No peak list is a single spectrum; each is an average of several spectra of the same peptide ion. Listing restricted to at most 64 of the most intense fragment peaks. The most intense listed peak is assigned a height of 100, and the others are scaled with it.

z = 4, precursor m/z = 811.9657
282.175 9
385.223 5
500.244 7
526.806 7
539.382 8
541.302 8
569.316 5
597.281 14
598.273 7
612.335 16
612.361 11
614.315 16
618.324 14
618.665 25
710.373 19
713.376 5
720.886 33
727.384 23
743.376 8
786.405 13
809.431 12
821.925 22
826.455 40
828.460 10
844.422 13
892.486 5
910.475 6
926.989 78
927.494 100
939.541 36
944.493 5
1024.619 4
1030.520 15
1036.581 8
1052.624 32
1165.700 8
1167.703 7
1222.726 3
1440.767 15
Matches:
* SGIENLLVLLIGGIPIAMPTVLSVTMAIGSHK (0.99)
Modified residues: none
Calculated monoisotopic mass: 3243.8339 Da
Backbone bonds with an ion: 15 of 31
Matched peaks:
541.302,y5
612.335,y6
743.376,y7
844.422,y8
1030.520,y10
1440.767,y14
720.886,y14++
786.405,y15++
821.925,y16++
926.989,y18++
618.324,y18+++
727.384,b7
826.455,b8
939.541,b9
1052.624,b10
1165.700,b11
1222.726,b12
597.281,b6-NH3
809.431,b8-NH3
1024.619,a10
282.175,int. PIA
618.665,y18+++ M+1
927.494,y18++ M+1

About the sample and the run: Biological source: Zea mays. Note that fragmentation was by CID.